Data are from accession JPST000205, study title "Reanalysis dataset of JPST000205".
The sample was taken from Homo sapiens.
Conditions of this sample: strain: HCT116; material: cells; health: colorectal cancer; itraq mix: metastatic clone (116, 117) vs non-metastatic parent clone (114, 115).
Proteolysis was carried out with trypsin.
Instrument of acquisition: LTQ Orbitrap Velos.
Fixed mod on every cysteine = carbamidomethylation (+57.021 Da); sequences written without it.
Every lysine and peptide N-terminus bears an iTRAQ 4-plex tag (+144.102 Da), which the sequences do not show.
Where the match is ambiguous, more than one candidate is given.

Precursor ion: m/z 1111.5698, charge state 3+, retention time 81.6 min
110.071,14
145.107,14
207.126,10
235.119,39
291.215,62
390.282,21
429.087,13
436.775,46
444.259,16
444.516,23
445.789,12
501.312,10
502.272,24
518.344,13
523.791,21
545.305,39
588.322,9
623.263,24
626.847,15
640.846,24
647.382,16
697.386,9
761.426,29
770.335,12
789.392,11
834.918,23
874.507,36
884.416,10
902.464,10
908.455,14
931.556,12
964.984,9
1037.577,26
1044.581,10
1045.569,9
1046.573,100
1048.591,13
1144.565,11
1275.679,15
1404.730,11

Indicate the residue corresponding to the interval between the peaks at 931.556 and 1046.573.
The difference is 115.017, which corresponds to aspartate (D), residue mass 115.027.

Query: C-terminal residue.
K, that is, lysine.

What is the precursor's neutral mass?
The expression (m/z − 1.00728) × 3 evaluates to 3331.688 Da.

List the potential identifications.
#1 LATDKNDPHLCDFIETHYLNEQVK: high, 99%

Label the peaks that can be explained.
291.215,y1
390.282,y2
518.344,y3
647.382,y4
761.426,y5
874.507,y6
1037.577,y7
1275.679,y9
1404.730,y10
545.305,b4
931.556,b6
1046.573,b7
523.791,b7²⁺
640.846,b9²⁺
697.386,b10²⁺
834.918,b12²⁺
908.455,b13²⁺
964.984,b14²⁺
501.312,y3-NH3
207.126,PH-CO internal
235.119,PH internal
502.272,DKN internal
623.263,PHLCD internal
770.335,PHLCDF internal
110.071,Imm-H

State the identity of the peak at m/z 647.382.
The peak at m/z 647.382 comes from y4, that is, the last 4 residues (EQVK), charge 1+.

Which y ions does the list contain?
y1, y2, y3, y4, y5, y6, y7, y9 and y10.

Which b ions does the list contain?
b4, b6, b7, b9, b10, b12, b13 and b14.

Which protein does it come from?
Ferritin heavy chain (FTH1, P02794), residues 121 to 144.